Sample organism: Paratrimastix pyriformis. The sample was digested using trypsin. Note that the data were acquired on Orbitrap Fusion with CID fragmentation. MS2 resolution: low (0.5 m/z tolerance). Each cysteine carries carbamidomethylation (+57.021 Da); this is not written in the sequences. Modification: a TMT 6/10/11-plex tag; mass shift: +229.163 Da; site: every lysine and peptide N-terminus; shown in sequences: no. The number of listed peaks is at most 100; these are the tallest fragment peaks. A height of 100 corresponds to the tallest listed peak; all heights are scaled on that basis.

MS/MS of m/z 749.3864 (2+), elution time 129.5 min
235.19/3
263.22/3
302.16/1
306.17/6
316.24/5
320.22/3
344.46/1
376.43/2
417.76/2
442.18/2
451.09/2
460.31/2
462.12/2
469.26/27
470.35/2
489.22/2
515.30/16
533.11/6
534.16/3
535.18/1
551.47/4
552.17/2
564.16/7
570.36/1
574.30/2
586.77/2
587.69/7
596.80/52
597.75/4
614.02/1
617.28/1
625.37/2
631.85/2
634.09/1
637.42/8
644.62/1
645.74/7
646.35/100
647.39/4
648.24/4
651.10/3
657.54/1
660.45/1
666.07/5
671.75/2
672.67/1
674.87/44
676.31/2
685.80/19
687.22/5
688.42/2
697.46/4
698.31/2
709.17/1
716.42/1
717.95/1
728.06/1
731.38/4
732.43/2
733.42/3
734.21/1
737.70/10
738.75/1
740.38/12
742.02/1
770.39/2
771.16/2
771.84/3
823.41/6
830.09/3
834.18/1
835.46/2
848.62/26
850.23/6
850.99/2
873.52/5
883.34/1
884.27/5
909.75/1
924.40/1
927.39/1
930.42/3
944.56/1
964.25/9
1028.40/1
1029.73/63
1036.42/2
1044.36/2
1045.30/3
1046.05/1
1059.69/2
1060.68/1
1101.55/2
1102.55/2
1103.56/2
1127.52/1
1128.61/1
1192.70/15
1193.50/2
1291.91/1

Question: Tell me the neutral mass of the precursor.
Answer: Result 1496.758 Da; calc: (m/z − 1.00728) × 2.

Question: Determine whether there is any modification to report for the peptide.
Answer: Modifications to report: none.

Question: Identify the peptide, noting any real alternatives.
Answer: VMNTPTGVYVGM
Probability correct: 99%

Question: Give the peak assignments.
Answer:
y3 306.17
y4 469.26
y4 isotope 470.35
b3 574.30
precursor-18(2+) 740.38
y8 823.41
b6 873.52
b7 930.42
b8 1029.73
b9 1192.70

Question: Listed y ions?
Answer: y3, y4 and y8.

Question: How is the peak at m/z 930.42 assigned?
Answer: m/z 930.42 is identified as b7, representing the first 7 residues (VMNTPTG), charge 1+.